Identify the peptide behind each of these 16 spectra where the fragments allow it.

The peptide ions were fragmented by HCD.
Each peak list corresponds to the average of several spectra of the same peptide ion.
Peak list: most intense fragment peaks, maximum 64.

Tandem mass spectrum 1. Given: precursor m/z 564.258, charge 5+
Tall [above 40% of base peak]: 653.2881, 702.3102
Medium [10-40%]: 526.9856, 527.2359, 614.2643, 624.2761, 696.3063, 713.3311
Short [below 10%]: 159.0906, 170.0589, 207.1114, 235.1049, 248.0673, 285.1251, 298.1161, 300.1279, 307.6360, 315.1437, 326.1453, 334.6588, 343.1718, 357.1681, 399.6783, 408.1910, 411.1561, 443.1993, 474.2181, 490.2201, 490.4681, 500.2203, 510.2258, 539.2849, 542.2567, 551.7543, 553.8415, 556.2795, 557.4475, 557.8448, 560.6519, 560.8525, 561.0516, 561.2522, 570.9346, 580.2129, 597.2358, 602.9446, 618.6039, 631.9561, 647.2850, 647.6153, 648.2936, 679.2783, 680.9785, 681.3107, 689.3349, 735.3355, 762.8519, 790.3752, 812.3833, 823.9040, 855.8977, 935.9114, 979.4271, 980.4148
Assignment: WQQGNVFSC(cam)SVM(ox)HEALHNHYTQK
P(correct): 95%
Monoisotopic mass: 2816.2548 Da
Intensity explained: 70%
Labelled peaks: 159.0906 imm W, 207.1114 int. FS-CO, 235.1049 int. FS, 248.0673 int. SC(cam), 298.1161 b2-NH3+, 300.1279 int. QGN, 315.1437 b2+, 443.1993 b3+, 500.2203 b4+, 539.2849 y4+, 556.2795 y9++, 560.6519 p-H2O^5, 560.8525 p-NH3^5, 561.0516 p-NH3^5 13C, 561.2522 p-NH3^5 13C2, 570.9346 y14+++, 597.2358 b5-NH3+, 614.2643 b5+, 624.2761 y15+++, 653.2881 y16+++, 689.3349 y11++, 696.3063 b6-NH3+, 702.3102 y17+++, 713.3311 b6+, 735.3355 y18+++, 762.8519 y12++, 790.3752 y6+, 812.3833 y13++, 823.9040 y14-CH4SO++, 855.8977 y14++, 935.9114 y15++, 979.4271 y16++

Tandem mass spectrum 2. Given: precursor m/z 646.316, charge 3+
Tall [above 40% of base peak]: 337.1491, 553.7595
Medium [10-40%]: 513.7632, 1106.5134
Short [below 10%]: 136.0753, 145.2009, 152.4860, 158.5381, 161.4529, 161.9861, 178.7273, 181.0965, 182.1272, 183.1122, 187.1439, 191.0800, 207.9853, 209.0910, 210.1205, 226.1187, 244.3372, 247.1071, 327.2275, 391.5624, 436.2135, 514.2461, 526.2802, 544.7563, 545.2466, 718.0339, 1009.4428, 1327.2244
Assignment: EPQVYTLPPSREEM(ox)TK(ox)
P(correct): 50%
Alternatives: EPQVYTLPP(ox)SREEMTK(ox) (prob. 5%); other (prob. 45%)
Positional isomers that this scan does not fully resolve.
Labelled peaks under the best match: 136.0753 imm Y, 209.0910 b2-H2O+, 226.1187 int. PQ, 337.1491 b3-H2O+, 436.2135 b4-H2O+, 544.7563 y9-H2O++, 545.2466 y9-NH3++, 553.7595 y9++, 1009.4428 y8+, 1106.5134 y9+

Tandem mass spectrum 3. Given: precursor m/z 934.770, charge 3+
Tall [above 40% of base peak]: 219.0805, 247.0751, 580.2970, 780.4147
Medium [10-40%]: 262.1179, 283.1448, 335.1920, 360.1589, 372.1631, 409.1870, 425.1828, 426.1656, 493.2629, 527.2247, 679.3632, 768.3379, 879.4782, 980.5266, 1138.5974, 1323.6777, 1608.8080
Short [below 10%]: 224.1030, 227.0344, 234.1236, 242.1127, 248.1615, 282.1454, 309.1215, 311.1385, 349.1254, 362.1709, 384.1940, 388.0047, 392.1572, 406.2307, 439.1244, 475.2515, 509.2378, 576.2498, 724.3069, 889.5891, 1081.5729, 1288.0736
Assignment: DMIFN(deam)FYFDVWGQGTTVTVSSASTK
P(correct): 75%
Alternatives: DMIFNFYFDVWGQ(deam)GTTVTVSSASTK (prob. 25%)
Positional isomers that this scan does not fully resolve.
Labelled peaks under the best match: 219.0805 a2+, 247.0751 b2+, 248.1615 y2+, 283.1448 int. FY-CO, 311.1385 int. FY, 335.1920 y3+, 360.1589 b3+, 362.1709 int. FDV, 372.1631 int. WGQ, 406.2307 y4+, 426.1656 int. N(deam)FY, 475.2515 y5-H2O+, 493.2629 y5+, 580.2970 y6+, 679.3632 y7+, 780.4147 y8+, 879.4782 y9+, 980.5266 y10+, 1081.5729 y11+, 1138.5974 y12+, 1323.6777 y14+

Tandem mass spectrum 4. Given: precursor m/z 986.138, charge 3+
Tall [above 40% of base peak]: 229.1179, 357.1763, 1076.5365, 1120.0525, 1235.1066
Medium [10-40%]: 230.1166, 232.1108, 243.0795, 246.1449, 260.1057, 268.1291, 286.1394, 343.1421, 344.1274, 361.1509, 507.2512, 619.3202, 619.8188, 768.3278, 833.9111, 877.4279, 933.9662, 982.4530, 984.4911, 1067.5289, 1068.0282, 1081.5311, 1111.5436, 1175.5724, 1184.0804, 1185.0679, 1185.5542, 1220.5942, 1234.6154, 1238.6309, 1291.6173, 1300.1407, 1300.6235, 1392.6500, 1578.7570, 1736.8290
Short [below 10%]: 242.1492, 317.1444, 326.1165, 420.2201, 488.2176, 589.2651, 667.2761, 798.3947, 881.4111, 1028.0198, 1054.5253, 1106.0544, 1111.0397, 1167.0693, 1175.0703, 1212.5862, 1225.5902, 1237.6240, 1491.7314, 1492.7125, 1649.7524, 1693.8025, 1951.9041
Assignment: DIQMTQ(deam)SPSTLSASVGDRVTITC(cam)SASSR
P(correct): 99%
Monoisotopic mass: 2955.3914 Da
Intensity explained: 82%
Labelled peaks: 229.1179 b2+, 230.1166 b2+ 13C, 232.1108 int. QM-CO, 242.1492 int. IQ, 260.1057 int. QM, 268.1291 int. PST-H2O, 286.1394 int. PST, 343.1421 int. QMT-H2O, 357.1763 b3+, 361.1509 int. QMT, 420.2201 y4+, 488.2176 b4+, 507.2512 y5+, 589.2651 b5+, 619.3202 y11++, 619.8188 y11++ 13C, 667.2761 y6+, 768.3278 y7+, 798.3947 y15++, 833.9111 y16++, 877.4279 y17++, 881.4111 y8+, 933.9662 y18++, 982.4530 y9+, 984.4911 y19++, 1028.0198 y20++, 1067.5289 y21-H2O++, 1068.0282 y21-NH3++, 1076.5365 y21++, 1081.5311 y10+, 1111.0397 y22-H2O++, 1111.5436 y22-NH3++, 1120.0525 y22++, 1175.5724 y23-H2O++, 1185.5542 b11-H2O+, 1220.5942 y11-NH3+, 1225.5902 b23++, 1235.1066 y24++, 1237.6240 y11+, 1238.6309 y11+ 13C, 1291.6173 y25-H2O++, 1300.6235 y25++, 1392.6500 y13-NH3+, 1491.7314 y14-NH3+, 1492.7125 y14-NH3+ 13C, 1578.7570 y15-NH3+, 1736.8290 y17-NH3+

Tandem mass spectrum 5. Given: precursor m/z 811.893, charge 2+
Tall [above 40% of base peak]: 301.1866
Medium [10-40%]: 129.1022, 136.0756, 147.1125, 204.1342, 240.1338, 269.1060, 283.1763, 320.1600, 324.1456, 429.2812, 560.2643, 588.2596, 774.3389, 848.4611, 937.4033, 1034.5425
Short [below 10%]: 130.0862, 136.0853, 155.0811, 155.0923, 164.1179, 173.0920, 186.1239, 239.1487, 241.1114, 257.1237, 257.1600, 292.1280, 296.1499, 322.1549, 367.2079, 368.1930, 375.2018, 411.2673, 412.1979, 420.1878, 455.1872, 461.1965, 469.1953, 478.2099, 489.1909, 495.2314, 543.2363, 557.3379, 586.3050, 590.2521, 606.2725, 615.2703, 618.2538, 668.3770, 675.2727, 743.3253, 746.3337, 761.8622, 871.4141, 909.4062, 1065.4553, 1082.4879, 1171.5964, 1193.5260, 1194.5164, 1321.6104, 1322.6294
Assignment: VGYMHWYQ(deam)QKPGK
P(correct): 65%
Alternatives: VGYMHWYQQ(deam)KPGK (prob. 35%)
Positional isomers that this scan does not fully resolve.
Labelled peaks under the best match: 129.1022 a2+, 130.0862 y1-NH3+, 136.0756 imm Y, 147.1125 y1+, 155.0811 int. PG, 186.1239 y2-H2O+, 204.1342 y2+, 241.1114 int. MH-CO, 257.1600 int. QK, 269.1060 int. MH, 283.1763 y3-H2O+, 296.1499 int. HW-CO, 301.1866 y3+, 320.1600 b3+, 324.1456 int. HW, 411.2673 y4-H2O+, 429.2812 y4+, 455.1872 int. MHW, 489.1909 int. GYMH, 557.3379 y5+, 560.2643 a5+, 588.2596 b5+, 618.2538 int. YMHW, 746.3337 a6+, 774.3389 b6+, 909.4062 a7+, 937.4033 b7+

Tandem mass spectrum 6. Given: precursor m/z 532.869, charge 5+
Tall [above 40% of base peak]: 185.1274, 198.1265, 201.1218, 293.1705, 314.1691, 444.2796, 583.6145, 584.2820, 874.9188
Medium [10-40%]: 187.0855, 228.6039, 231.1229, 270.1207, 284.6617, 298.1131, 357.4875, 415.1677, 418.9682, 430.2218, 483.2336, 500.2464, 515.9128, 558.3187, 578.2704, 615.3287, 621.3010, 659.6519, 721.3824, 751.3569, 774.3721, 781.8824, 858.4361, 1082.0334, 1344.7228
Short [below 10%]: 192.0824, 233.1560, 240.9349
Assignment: ALEWLADIWWDDK(ox)K(ox)HYNPSLK
P(correct): 99%
Monoisotopic mass: 2659.3071 Da
Intensity explained: 56%
Labelled peaks: 185.1274 b2+, 201.1218 int. SL, 314.1691 b3+, 415.1677 int. HYN, 444.2796 y4+, 500.2464 b4+, 558.3187 y5+, 583.6145 y13+++, 659.6519 y15+++, 721.3824 y6+, 781.8824 y12++, 858.4361 y7+, 874.9188 y13++

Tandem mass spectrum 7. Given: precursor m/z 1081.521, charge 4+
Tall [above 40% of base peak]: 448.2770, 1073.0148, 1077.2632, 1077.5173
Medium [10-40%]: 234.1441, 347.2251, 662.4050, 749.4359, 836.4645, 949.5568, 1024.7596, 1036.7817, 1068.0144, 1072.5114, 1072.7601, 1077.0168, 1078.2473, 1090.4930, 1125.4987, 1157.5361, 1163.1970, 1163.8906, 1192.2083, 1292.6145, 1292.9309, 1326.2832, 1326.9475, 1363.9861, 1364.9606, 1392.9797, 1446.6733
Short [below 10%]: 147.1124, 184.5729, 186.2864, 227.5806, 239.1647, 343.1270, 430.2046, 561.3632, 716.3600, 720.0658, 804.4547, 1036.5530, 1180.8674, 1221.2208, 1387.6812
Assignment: VQWK(hex)VDNALQSGNSQESVTEQDSKDSTYSLSSTLTLSK
P(correct): 80%
Alternatives: VQWKVDNALQSGNSQESVTEQDSK(hex)DSTYSLSSTLTLSK (prob. 10%)
Positional isomers that this scan does not fully resolve.
Labelled peaks under the best match: 147.1124 y1+, 234.1441 y2+, 347.2251 y3+, 448.2770 y4+, 561.3632 y5+, 662.4050 y6+, 716.3600 b11++, 749.4359 y7+, 836.4645 y8+, 949.5568 y9+, 1077.0168 p-H2O++++, 1077.2632 p-NH3++++, 1077.5173 p-NH3++++ 13C, 1125.4987 b29+++, 1163.1970 b30+++, 1192.2083 b31+++, 1221.2208 b32+++, 1292.6145 b34+++, 1292.9309 b34+++ 13C, 1326.2832 b35+++, 1363.9861 b36+++, 1392.9797 b37+++, 1446.6733 y27++

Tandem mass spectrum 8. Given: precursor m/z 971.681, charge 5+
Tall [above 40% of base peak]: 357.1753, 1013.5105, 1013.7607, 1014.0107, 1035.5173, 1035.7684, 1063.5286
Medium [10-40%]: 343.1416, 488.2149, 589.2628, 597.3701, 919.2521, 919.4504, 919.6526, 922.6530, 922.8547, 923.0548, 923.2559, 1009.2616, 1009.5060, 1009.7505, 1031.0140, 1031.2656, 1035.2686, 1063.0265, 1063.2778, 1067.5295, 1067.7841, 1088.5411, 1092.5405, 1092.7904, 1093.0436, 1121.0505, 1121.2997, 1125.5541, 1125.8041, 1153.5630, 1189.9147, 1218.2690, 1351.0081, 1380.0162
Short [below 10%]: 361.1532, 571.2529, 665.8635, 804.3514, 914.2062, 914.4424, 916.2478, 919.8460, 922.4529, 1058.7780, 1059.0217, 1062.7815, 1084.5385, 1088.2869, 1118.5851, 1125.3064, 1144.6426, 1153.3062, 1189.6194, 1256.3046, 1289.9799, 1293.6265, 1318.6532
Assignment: DIQMTQSPSTLSASVGDRVTITC(cam)SASSRVGYMHWYQQKPGKAPK
P(correct): 90%
Monoisotopic mass: 4853.3687 Da
Intensity explained: 16%
Labelled peaks: 357.1753 b3+, 488.2149 b4+, 571.2529 b5-H2O+, 589.2628 b5+, 597.3701 y6+, 665.8635 y11++, 804.3514 b7+, 1084.5385 y28+++, 1144.6426 y10+, 1218.2690 y33+++, 1318.6532 y36+++, 1351.0081 y37+++, 1380.0162 y38+++

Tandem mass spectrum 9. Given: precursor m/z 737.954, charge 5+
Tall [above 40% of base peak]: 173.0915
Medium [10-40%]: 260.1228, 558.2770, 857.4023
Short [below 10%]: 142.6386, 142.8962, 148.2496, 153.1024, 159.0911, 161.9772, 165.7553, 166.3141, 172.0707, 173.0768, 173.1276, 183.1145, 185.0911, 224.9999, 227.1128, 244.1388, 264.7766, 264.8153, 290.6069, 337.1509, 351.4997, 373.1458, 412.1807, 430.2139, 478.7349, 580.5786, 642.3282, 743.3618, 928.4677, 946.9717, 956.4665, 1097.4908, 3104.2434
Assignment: SRWQQGNVFSC(cam)SVMHEALHNHYTQKSLSLSPG
P(correct): 90%
Monoisotopic mass: 3684.7314 Da
Intensity explained: 70%
Labelled peaks: 159.0911 imm W, 172.0707 int. GN, 173.0915 y2+, 185.0911 int. SP, 227.1128 b2-NH3+, 244.1388 b2+, 260.1228 y3+, 430.2139 b3+, 478.7349 b8++, 558.2770 b4+, 743.3618 b6+, 857.4023 b7+, 928.4677 a8+, 956.4665 b8+

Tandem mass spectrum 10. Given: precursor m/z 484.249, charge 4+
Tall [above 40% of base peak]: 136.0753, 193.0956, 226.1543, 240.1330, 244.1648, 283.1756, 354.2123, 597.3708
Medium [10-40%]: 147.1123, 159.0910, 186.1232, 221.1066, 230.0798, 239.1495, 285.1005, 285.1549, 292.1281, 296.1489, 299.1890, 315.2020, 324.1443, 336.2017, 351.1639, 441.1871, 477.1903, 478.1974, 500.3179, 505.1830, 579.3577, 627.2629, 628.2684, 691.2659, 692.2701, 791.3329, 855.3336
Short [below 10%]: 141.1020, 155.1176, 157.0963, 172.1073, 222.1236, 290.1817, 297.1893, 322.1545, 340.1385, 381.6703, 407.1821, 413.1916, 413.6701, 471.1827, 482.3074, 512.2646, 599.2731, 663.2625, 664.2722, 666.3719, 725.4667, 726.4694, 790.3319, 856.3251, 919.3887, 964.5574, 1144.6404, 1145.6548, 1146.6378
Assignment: VGYM(ox)HWYQQKPGKAPK
P(correct): 60%
Alternatives: VGYMHW(ox)YQQKPGKAPK (prob. 25%); VGYMH(ox)WYQQKPGKAPK (prob. 10%)
Positional isomers that this scan does not fully resolve.
Labelled peaks under the best match: 136.0753 imm Y, 147.1123 y1+, 157.0963 b2+, 159.0910 imm W, 226.1543 y2-H2O+, 244.1648 y2+, 283.1756 int. KPG, 297.1893 y3-H2O+, 299.1890 y6++, 315.2020 y3+, 354.2123 int. QKP, 471.1827 int. M(ox)HW, 500.3179 y5+, 505.1830 int. GYM(ox)H, 597.3708 y6+, 725.4667 y7+, 790.3319 b6+, 964.5574 y9-NH3+, 1144.6404 y10+, 1145.6548 y10+ 13C

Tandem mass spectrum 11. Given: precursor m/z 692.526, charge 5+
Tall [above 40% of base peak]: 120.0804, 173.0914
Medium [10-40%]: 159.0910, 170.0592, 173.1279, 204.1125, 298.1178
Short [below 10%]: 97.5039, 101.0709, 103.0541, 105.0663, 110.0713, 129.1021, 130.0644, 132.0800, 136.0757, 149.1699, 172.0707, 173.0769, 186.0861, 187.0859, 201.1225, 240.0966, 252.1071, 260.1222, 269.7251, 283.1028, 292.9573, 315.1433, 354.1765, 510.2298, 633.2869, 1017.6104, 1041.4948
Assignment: WQQGNVFSC(cam)SVM(ox)HEALHNHYTQKSLSLSPG
P(correct): 35%
Alternatives: WQQGNVFSC(cam)SVMH(ox)EALHNHYTQKSLSLSPG (prob. 10%); WQQGNVFSC(cam)SVMHEALH(ox)NHYTQKSLSLSPG (prob. 10%); WQQGNVFSC(cam)SVMHEALHNH(ox)YTQKSLSLSPG (prob. 10%); other (prob. 35%)
Positional isomers that this scan does not fully resolve.
Labelled peaks under the best match: 101.0709 imm Q, 110.0713 imm H, 120.0804 imm F, 136.0757 imm Y, 159.0910 imm W, 172.0707 int. GN, 173.0914 y2+, 173.1279 int. SL-CO, 186.0861 int. QG, 201.1225 int. SL, 252.1071 int. HN, 260.1222 y3+, 298.1178 b2-NH3+, 315.1433 b2+

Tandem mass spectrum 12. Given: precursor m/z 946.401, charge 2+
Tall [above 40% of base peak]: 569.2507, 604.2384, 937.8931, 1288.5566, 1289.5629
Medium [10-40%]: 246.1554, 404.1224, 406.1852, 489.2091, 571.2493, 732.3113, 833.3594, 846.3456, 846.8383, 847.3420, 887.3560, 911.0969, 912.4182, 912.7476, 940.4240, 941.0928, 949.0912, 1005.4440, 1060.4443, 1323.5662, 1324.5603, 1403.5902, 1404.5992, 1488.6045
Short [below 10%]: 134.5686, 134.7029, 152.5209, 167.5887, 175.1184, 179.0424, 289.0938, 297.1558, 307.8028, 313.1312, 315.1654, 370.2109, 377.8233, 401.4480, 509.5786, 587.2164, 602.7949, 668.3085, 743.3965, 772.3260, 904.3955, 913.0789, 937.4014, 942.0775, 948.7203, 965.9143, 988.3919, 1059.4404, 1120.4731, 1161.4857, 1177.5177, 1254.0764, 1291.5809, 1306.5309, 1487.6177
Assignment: (carb)-VTNMDPADTATYYC(cam)AR
P(correct): 99%
Monoisotopic mass: 1890.7876 Da
Intensity explained: 61%
Labelled peaks: 175.1184 y1+, 246.1554 y2+, 406.1852 y3+, 489.2091 b4+, 569.2507 y4+, 587.2164 b5-NH3+, 604.2384 b5+, 732.3113 y5+, 772.3260 b7+, 833.3594 y6+, 887.3560 b8+, 904.3955 y7+, 937.4014 p-H2O++, 937.8931 p-NH3++, 988.3919 b9+, 1005.4440 y8+, 1059.4404 b10+, 1120.4731 y9+, 1288.5566 y11+, 1289.5629 y11+ 13C, 1306.5309 b12-NH3+, 1403.5902 y12+, 1404.5992 y12+ 13C

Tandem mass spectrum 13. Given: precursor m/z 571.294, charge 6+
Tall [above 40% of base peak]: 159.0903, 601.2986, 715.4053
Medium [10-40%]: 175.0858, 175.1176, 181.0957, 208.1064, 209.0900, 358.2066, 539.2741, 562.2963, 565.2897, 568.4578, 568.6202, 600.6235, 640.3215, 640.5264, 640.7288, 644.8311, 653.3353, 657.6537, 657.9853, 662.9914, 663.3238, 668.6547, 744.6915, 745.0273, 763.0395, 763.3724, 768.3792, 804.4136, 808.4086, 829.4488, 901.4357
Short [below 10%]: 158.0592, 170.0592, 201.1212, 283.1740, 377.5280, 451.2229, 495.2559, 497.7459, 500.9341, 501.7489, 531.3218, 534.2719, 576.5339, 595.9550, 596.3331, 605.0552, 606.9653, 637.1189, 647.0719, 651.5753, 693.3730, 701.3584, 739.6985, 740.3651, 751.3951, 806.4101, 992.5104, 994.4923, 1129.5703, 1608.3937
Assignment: QPPGKALEW(ox)LADIWWDDKKHYNPSLKDR
P(correct): 65%
Alternatives: QPPGKALEWLADIW(ox)WDDKKHYNPSLKDR (prob. 20%); other (prob. 15%)
Positional isomers that this scan does not fully resolve.
Labelled peaks under the best match: 159.0903 imm W, 175.1176 y1+, 201.1212 int. SL, 208.1064 b2-H2O+, 209.0900 b2-NH3+, 283.1740 int. PGK, 358.2066 y6++, 500.9341 y12+++, 531.3218 y4+, 539.2741 y13+++, 562.2963 b6-NH3+, 565.2897 y9++, 568.4578 p-NH3^6, 568.6202 p-NH3^6 13C, 596.3331 int. PGKALE, 601.2986 y14+++, 663.3238 y15+++, 693.3730 y11++, 715.4053 y6+, 763.0395 y18+++, 804.4136 b8-NH3+, 808.4086 y13++, 829.4488 y7+, 901.4357 y14++, 992.5104 y8+, 994.4923 y15++, 1129.5703 y9+

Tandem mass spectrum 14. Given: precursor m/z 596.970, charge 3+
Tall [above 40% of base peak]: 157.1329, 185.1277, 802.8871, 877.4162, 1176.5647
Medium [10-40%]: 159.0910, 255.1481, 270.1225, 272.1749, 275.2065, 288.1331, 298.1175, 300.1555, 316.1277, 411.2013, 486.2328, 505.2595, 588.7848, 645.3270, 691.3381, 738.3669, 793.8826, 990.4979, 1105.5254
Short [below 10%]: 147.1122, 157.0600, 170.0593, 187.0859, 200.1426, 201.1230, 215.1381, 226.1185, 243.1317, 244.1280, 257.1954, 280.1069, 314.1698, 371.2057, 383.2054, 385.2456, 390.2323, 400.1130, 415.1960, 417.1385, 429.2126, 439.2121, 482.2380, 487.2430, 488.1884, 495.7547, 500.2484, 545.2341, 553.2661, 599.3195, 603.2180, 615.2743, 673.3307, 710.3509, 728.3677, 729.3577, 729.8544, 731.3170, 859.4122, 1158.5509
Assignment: ALEWLADIWWDDKK
P(correct): 99%
Monoisotopic mass: 1787.8883 Da
Intensity explained: 88%
Labelled peaks: 147.1122 y1+, 157.1329 a2+, 159.0910 imm W, 185.1277 b2+, 215.1381 int. LE-CO, 243.1317 int. LE, 244.1280 y4-H2O++, 257.1954 y2-H2O+, 275.2065 y2+, 288.1331 int. EW-CO, 298.1175 int. EW-H2O, 300.1555 int. LAD, 314.1698 b3+, 316.1277 int. EW, 371.2057 int. WLA, 390.2323 y3+, 411.2013 int. LEW-H2O, 415.1960 int. DIW, 417.1385 int. WDD, 429.2126 int. LEW, 439.2121 y6++, 482.2380 b4-H2O+, 486.2328 int. WLAD, 487.2430 y4-H2O+, 488.1884 int. WWD, 495.7547 y7++, 500.2484 b4+, 505.2595 y4+, 545.2341 int. WDDK, 553.2661 y8++, 588.7848 y9++, 603.2180 int. WWDD, 645.3270 y10++, 673.3307 y5-H2O+, 691.3381 y5+, 729.3577 y11-H2O++, 729.8544 y11-NH3++, 738.3669 y11++, 793.8826 y12-H2O++, 802.8871 y12++, 877.4162 y6+, 990.4979 y7+, 1105.5254 y8+, 1158.5509 y9-H2O+, 1176.5647 y9+

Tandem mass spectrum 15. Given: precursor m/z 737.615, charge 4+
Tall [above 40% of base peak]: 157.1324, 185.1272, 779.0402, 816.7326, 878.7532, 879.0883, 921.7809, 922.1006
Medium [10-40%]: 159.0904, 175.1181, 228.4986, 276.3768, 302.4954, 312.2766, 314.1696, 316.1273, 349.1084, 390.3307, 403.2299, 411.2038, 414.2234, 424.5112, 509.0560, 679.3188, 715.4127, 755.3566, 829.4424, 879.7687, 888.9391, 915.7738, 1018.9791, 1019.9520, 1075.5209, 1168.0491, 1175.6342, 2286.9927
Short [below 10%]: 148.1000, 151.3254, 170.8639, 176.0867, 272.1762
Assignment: ALEWLADIW(ox)WDDK(ox)K(ox)HYNPSLKDR
P(correct): 35%
Alternatives: ALEWLADIWW(ox)DDK(ox)K(ox)HYNPSLKDR (prob. 35%); ALEWLADIWWDDK(ox)K(ox)H(ox)YNPSLKDR (prob. 20%); ALEW(ox)LADIWWDDK(ox)K(ox)HYNPSLKDR (prob. 5%)
Positional isomers that this scan does not fully resolve.
Labelled peaks under the best match: 157.1324 a2+, 159.0904 imm W, 175.1181 y1+, 185.1272 b2+, 314.1696 b3+, 316.1273 int. EW, 679.3188 y15+++, 715.4127 y6+, 755.3566 y17+++, 779.0402 y18+++, 816.7326 y19+++, 829.4424 y7+, 878.7532 y20+++, 879.0883 y20+++ 13C, 921.7809 y21+++, 922.1006 y21+++ 13C, 1168.0491 y18++

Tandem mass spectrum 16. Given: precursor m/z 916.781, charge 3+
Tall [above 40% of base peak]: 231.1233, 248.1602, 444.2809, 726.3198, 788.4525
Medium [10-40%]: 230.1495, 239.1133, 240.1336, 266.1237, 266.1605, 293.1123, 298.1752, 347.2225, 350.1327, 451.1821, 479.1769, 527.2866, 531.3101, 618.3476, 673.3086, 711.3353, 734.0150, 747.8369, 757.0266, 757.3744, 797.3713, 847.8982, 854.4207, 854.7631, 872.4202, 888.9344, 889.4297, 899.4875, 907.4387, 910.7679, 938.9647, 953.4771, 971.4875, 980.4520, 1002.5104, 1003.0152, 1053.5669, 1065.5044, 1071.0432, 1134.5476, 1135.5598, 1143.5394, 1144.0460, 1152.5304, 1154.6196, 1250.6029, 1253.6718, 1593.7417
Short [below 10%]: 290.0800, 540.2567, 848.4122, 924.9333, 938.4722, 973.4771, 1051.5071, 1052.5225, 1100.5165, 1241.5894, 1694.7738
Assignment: ADYEKHKVYAC(cam)EVTHQ(deam)GLSSPVTK
P(correct): 99%
Monoisotopic mass: 2747.3225 Da
Intensity explained: 68%
Labelled peaks: 230.1495 y2-H2O+, 239.1133 int. TH, 248.1602 y2+, 266.1605 y5++, 290.0800 int. C(cam)E, 293.1123 int. YE, 298.1752 int. PVT, 347.2225 y3+, 350.1327 b3+, 444.2809 y4+, 451.1821 a4+, 479.1769 b4+, 531.3101 y5+, 618.3476 y6+, 726.3198 b6-H2O+, 747.8369 b12++, 788.4525 y8+, 797.3713 b13++, 847.8982 b14++, 848.4122 b14++ 13C, 854.4207 b7-H2O+, 854.7631 y22+++, 872.4202 b7+, 889.4297 y16++, 899.4875 y9-H2O+, 907.4387 b15-H2O++, 910.7679 p-H2O+++, 938.9647 y17++, 953.4771 b8-H2O+, 971.4875 b8+, 1003.0152 y18++, 1100.5165 b19-H2O++, 1134.5476 b9+, 1135.5598 y20++, 1144.0460 b20-H2O++, 1593.7417 b13+, 1694.7738 b14+